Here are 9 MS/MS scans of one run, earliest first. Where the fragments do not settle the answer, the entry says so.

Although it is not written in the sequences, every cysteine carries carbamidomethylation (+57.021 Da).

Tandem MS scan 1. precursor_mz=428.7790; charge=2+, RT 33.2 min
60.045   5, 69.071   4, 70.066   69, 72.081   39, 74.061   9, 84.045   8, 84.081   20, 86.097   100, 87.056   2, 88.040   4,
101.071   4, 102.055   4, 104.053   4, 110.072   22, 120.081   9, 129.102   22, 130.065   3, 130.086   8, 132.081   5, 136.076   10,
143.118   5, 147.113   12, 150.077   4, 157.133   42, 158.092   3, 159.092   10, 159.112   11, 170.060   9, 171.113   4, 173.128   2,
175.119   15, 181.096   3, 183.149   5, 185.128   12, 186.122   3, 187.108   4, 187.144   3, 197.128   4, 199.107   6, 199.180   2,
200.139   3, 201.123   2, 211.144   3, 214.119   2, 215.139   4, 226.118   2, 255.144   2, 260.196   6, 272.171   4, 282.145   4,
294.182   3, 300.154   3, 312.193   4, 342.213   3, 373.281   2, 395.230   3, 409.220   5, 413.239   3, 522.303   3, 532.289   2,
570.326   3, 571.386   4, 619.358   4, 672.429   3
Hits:
1) AITPTIIK	0.50
Annotation:
y1: 147.113
y2: 260.196
y3: 373.281
y5: 571.386
y6: 672.429
b2: 185.128
y1-H2O: 129.102
y1-NH3: 130.086
a2: 157.133
int TP-CO: 171.113
int TP-H2O: 181.096
int IT-CO: 187.144
int IT-H2O: 197.128
int TP: 199.107
int IT: 215.139
int TPT-H2O: 282.145
int ITP-H2O: 294.182
int TPT: 300.154
int ITP: 312.193
int ITPT: 413.239
immonium P: 70.066
immonium T: 74.061
immonium K-NH3: 84.081
immonium L/I: 86.097

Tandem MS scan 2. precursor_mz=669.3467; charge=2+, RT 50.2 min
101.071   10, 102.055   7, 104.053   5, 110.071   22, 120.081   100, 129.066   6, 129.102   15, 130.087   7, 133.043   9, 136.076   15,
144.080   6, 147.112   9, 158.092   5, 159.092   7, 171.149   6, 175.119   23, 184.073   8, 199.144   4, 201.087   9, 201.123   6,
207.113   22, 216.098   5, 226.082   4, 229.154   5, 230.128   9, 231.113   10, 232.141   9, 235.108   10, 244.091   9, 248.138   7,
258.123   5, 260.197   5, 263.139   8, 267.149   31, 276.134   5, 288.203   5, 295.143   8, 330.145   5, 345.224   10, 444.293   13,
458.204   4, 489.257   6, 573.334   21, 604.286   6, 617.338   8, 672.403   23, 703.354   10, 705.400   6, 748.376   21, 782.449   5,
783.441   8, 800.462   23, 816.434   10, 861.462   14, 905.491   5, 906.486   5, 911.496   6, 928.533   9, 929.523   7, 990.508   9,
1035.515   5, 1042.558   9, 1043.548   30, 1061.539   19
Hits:
1) FFN[+0.9840]QQVEVLGR	0.98
Annotation:
y1: 175.119
y2: 232.141
y3: 345.224
y4: 444.293
y5: 573.334
y6: 672.403
y7: 800.462
y9: 1043.548
b2: 295.143
y1-NH3: 158.092
y7-H2O: 782.449
y7-NH3: 783.441
y8-NH3: 911.496
a2: 267.149
int N[+0.9840]Q-CO: 216.098
int N[+0.9840]Q: 244.091
immonium Q: 101.071
immonium E: 102.055
immonium F: 120.081

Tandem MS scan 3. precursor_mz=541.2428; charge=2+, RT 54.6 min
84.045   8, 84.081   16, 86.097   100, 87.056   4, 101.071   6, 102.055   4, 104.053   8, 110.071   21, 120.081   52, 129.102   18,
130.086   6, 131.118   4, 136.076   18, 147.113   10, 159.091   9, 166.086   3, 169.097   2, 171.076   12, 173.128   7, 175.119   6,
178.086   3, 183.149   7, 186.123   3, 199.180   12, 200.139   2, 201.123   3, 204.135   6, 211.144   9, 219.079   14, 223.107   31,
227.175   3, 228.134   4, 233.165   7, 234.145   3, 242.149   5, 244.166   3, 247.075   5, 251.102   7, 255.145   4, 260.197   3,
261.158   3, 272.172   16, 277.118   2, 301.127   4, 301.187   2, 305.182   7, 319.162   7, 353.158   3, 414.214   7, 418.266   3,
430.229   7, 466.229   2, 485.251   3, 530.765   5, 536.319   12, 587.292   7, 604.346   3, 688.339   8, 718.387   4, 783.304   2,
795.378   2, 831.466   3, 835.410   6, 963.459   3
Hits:
1) DMFTWEPR	0.80
Annotation:
y1: 175.119
y2: 272.172
y4: 587.292
y5: 688.339
y6: 835.410
b2: 247.075
y2-NH3: 255.145
a2: 219.079
immonium E-H2O: 84.045
immonium E: 102.055
immonium M: 104.053
immonium F: 120.081
immonium W: 159.091

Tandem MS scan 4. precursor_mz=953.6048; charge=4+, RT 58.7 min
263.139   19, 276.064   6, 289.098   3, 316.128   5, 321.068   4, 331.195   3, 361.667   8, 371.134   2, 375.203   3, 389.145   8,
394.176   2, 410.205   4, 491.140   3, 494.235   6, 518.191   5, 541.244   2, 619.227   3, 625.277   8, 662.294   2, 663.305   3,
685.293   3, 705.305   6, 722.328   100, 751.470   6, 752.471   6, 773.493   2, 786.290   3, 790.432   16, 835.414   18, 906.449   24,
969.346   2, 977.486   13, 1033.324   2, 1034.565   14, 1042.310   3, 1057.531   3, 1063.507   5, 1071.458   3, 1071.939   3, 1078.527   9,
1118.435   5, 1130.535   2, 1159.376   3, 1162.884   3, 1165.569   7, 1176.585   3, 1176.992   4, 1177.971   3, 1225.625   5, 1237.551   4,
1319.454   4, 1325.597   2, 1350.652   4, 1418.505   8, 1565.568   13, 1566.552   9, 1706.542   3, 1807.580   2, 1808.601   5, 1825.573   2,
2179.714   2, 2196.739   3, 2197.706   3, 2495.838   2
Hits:
1) SDWETDNCESCHCDDDGIQCCSTAAIPMGFDR selected as M+2	0.85
Annotation:
y4: 494.235
y5: 625.277
y6: 722.328
y6^2+: 361.667
y7: 835.414
y8: 906.449
y9: 977.486
y10: 1078.527
y11: 1165.569
y12: 1325.597
y12^2+: 663.305
b3: 389.145
b4: 518.191
b5: 619.227
b17^2+: 1042.310
b18: 2196.739
b19^2+: 1162.884
y6-NH3: 705.305
b3-H2O: 371.134
b17-H2O^2+: 1033.324
b18-NH3: 2179.714
int CD: 276.064
int QC: 289.098
int WE: 316.128
int CC: 321.068

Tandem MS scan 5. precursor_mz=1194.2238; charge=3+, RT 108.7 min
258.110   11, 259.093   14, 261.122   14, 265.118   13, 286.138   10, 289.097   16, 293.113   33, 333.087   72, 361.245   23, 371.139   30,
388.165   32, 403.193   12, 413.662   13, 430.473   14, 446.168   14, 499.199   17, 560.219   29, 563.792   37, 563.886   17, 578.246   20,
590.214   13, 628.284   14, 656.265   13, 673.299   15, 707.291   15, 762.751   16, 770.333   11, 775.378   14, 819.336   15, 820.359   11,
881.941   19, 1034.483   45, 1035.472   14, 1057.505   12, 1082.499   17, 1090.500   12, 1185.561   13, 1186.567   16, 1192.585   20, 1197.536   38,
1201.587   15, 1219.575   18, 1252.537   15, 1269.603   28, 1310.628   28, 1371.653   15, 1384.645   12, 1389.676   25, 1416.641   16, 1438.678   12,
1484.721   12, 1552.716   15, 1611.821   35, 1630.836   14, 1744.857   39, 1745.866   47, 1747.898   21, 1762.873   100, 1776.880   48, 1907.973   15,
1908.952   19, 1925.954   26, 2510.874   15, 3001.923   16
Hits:
1) NLCGDLYEEEYGVIYPYLGLHTECLW[+31.9898]TIK	0.35
Annotation:
y3: 361.245
y8: 1082.499
y9: 1219.575
y11: 1389.676
y14: 1762.873
y14^2+: 881.941
y15: 1925.954
b3: 388.165
b5: 560.219
b6: 673.299
y9-H2O: 1201.587
y11-H2O: 1371.653
y14-H2O: 1744.857
y14-NH3: 1745.866
y15-H2O: 1907.973
y15-NH3: 1908.952
b3-NH3: 371.139
b6-NH3: 656.265
b7-NH3: 819.336
int GDL: 286.138
int CGD: 333.087
int LCGD: 446.168

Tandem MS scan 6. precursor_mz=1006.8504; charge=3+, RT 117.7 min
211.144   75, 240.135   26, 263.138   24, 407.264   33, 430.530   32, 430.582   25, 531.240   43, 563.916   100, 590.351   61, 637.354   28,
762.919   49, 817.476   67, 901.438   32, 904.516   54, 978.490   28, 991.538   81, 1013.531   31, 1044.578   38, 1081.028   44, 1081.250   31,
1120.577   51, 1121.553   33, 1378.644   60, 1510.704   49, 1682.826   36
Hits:
1) DVTNTLQQLPLLTAMEEESSGGISGSLVK selected as M+1	0.90
Annotation:
y6: 590.351
y9: 817.476
y10: 904.516
y11: 991.538
y12: 1120.577
y14: 1378.644
b5: 531.240
b9: 1013.531

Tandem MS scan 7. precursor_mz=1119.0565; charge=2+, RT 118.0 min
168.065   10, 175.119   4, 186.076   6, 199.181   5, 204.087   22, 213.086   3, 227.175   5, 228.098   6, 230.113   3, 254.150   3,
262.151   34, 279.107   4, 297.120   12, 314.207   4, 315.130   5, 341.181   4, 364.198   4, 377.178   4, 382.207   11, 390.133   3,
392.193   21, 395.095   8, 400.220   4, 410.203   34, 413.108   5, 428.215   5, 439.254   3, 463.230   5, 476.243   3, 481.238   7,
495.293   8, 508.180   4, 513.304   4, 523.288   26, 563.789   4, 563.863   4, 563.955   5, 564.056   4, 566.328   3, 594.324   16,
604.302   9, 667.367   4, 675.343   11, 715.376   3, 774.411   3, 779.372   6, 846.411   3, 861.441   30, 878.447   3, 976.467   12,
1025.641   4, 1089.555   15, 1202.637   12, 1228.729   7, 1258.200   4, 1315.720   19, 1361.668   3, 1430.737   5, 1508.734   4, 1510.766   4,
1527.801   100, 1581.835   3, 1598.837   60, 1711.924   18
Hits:
1) S[+79.9663]SASLIAPDLLLDSVAGAVDSR	0.50
2) SS[+79.9663]ASLIAPDLLLDSVAGAVDSR	0.40
3) SSAS[+79.9663]LIAPDLLLDSVAGAVDSR	0.10
Localization is not certain.
Annotation (top candidate):
y1: 175.119
y2: 262.151
y3: 377.178
y4: 476.243
y6: 604.302
y7: 675.343
y8: 774.411
y9: 861.441
y10: 976.467
y11: 1089.555
y12: 1202.637
y13: 1315.720
y14: 1430.737
y15: 1527.801
y16: 1598.837
y17: 1711.924
b4: 413.108
y15-NH3: 1510.766
b3-H3PO4: 228.098
b4-H3PO4: 315.130
b4-H2O: 395.095
b5-H3PO4: 428.215
b5-H2O: 508.180
int LI-CO: 199.181
int PD: 213.086
int LI: 227.175
int SLI: 314.207
int PDLL: 439.254
int PDLLLD: 667.367

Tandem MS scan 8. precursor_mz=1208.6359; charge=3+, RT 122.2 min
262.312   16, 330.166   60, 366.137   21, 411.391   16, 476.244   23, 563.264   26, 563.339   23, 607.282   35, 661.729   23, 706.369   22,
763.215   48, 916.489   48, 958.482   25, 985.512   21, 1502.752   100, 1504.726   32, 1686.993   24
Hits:
1) TLDVQLDSLLVALHTQICVPVESSSPLVMSNQK selected as M+2	0.60
Annotation:
y4: 476.244
y5: 607.282
y6: 706.369
y8: 916.489
y14: 1502.752
b3: 330.166
b9: 985.512

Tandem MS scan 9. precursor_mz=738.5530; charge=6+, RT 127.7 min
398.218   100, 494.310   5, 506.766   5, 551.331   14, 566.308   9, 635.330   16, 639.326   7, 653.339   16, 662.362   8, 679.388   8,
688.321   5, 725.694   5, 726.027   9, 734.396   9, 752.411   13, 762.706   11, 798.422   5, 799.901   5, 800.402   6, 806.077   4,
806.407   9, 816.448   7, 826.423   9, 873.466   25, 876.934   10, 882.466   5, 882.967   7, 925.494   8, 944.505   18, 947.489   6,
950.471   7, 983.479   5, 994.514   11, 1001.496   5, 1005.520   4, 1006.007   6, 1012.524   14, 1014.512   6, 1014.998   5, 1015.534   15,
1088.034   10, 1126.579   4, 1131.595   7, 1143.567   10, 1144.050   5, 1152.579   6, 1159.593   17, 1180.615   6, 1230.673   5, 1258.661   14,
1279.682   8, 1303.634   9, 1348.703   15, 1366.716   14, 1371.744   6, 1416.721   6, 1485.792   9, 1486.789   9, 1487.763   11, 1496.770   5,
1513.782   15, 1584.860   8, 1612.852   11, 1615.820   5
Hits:
1) FHIPASVPYVRYFVSFVIQFQFHQALCQAAGHQGPLHK selected as M+1	0.98
Annotation:
y4: 494.310
y5: 551.331
y6: 679.388
y7: 816.448
y8: 873.466
y9: 944.505
y10: 1015.534
y12: 1303.634
y13: 1416.721
y14: 1487.763
y15: 1615.820
y16^2+: 876.934
y17^2+: 950.471
y18^2+: 1014.512
y19^2+: 1088.034
y19^3+: 725.694
y21^3+: 806.077
b3: 398.218
b5: 566.308
b6: 653.339
b7: 752.411
b9: 1012.524
b9^2+: 506.766
b15^2+: 882.466
b17^2+: 1005.520
y6-NH3: 662.362
y11-NH3: 1126.579
y15-NH3^2+: 799.901
y20-NH3^2+: 1143.567
b6-H2O: 635.330
b7-H2O: 734.396
b9-H2O: 994.514
b16-NH3^2+: 947.489
b25-NH3^2+: 1496.770
int PYVRYF: 826.423
y19^3+ isotope: 726.027
y15-NH3^2+ isotope: 800.402
y21^3+ isotope: 806.407
b15^2+ isotope: 882.967

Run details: This one is from Ovis aries. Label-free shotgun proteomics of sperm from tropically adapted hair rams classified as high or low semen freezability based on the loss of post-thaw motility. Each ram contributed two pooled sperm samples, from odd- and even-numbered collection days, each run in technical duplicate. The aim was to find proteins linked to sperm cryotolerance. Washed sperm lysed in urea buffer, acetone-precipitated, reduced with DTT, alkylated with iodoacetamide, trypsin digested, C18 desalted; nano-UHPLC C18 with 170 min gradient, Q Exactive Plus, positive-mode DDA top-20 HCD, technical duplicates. Sample details: strain: hair sheep. The enzyme used for digestion was trypsin. Source instrument: Q Exactive Plus.